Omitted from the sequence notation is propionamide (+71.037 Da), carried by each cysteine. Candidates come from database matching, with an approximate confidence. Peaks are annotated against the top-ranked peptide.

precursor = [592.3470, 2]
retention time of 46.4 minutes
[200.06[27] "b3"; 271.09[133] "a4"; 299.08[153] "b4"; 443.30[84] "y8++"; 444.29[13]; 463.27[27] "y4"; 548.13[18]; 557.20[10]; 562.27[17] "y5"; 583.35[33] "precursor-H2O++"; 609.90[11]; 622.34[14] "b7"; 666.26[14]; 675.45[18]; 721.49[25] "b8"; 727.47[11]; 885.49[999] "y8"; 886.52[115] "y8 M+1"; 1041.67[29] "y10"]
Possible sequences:
- AAGVPIIVAMNK (secure)
Monoisotopic mass: 1182.6795 Da | Intensity explained: 95% | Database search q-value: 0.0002 | Neutral mass: 1182.679 Da | Residues the ladder does not order: P5-I7, A9-K12

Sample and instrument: Enzymatic digestion was performed using trypsin. Instrument and fragmentation method: LTQ Orbitrap Velos, CID. Fragment masses are of low resolution, good to about 0.5 m/z.